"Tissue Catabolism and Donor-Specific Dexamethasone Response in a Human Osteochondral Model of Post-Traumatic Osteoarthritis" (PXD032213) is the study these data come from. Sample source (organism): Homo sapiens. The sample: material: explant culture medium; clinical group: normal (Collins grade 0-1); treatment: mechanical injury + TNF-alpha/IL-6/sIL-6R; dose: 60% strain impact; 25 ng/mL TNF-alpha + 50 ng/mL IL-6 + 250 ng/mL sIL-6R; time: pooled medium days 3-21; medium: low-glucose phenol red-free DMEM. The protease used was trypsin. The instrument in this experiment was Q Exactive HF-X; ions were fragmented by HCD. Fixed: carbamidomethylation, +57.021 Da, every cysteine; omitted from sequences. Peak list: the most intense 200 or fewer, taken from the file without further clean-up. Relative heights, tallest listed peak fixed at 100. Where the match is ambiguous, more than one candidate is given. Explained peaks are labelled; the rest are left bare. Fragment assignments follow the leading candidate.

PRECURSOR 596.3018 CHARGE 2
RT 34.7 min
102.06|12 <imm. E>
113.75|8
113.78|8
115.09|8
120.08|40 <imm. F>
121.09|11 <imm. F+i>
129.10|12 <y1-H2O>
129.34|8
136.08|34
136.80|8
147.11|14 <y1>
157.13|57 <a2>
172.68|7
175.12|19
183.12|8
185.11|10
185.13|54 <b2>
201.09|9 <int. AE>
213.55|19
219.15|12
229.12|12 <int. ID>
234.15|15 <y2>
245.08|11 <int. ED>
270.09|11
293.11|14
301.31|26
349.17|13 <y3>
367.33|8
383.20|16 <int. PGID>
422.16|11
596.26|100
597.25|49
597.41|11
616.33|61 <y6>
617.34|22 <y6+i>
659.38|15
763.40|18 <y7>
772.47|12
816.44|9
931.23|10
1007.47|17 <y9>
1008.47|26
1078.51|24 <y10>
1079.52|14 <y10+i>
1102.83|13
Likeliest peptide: IAEDFPGIDSK
Match probability: 99%
Modifications: none
Elemental formula: C53H82N12O19
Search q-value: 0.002
Source protein: Stromelysin-1 (MMP3, P08254)
Species: Homo sapiens
Specificity: one end was not made by the enzyme